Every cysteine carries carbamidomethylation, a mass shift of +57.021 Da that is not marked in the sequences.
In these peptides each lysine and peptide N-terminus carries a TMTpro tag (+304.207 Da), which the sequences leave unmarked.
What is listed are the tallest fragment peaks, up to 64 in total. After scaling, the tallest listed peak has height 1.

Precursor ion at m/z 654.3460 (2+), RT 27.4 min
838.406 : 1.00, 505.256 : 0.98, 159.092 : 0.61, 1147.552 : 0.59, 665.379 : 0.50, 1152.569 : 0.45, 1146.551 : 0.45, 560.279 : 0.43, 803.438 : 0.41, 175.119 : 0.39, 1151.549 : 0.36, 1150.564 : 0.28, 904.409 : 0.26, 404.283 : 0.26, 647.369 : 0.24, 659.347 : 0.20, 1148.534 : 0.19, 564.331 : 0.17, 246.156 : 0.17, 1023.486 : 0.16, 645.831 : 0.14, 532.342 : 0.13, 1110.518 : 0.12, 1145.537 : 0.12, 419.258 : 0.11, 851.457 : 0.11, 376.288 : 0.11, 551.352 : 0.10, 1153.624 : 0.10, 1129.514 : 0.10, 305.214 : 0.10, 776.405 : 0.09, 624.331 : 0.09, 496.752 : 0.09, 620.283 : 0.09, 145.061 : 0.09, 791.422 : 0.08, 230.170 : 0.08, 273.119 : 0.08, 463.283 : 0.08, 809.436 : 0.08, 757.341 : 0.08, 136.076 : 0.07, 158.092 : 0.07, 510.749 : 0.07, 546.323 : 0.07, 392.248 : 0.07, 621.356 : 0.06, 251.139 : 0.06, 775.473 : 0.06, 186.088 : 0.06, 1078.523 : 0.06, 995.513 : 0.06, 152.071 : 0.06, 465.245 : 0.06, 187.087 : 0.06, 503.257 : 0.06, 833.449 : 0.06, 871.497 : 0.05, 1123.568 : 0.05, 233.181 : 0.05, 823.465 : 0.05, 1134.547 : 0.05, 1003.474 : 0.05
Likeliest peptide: VFHDGCLR
How sure: 99%
PTMs: only the fixed ones; Calculated mass: 1306.6777 Da; Cleavages seen: 6 of 7; Protein: PHD finger protein 24 (Phf24, Q80TL4); Organism: Mus musculus
Peak assignments:
- 158.092: y1-NH3
- 175.119: y1
- 305.214: intact tag
- 376.288: a1
- 404.283: b1
- 505.256: y4
- 510.749: b6++
- 551.352: b2
- 620.283: y5
- 645.831: precursor-NH3++
- 757.341: y6
- 803.438: b4
- 904.409: y7

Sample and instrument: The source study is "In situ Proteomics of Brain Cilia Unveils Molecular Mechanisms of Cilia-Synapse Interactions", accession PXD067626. The sample was prepared from Mus musculus. The sample: extract: streptavidin-enriched biotinylated proteins; fraction: fraction 6. enzyme=trypsin. The fragmentation method was HCD.